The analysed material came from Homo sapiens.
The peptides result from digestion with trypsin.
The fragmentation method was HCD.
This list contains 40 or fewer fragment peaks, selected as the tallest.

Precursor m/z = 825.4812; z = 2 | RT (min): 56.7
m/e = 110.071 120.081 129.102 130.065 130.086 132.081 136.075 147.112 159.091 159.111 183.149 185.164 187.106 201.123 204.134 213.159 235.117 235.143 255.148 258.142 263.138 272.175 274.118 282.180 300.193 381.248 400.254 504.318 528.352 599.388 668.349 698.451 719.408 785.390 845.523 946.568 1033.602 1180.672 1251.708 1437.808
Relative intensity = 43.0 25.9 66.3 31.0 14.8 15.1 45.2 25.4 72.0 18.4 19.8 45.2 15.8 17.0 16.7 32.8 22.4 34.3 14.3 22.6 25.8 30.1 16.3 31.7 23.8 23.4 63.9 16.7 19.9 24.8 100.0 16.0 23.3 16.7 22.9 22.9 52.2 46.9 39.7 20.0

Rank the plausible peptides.
LVSVAFSTFVAKPVGK 99%

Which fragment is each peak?
120.081 Imm-F
129.102 y1-18
130.086 y1-17
147.112 y1
185.164 a2
187.106 y2-17
204.134 y2
213.159 b2
282.180 b3-18
300.193 b3
381.248 b4-18
400.254 y4
528.352 y5
599.388 y6
698.451 y7
719.408 y14^2+
845.523 y8
946.568 y9
1033.602 y10
1180.672 y11
1251.708 y12
1437.808 y14

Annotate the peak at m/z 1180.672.
The peak at m/z 1180.672 is assigned to y11, which represents the last 11 residues (FSTFVAKPVGK), charge 1+.

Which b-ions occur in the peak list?
b2 and b3.

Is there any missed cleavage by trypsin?
There are none.

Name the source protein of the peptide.
Acetyl-coenzyme A thioesterase (ACOT12, Q8WYK0), residues 103 to 118.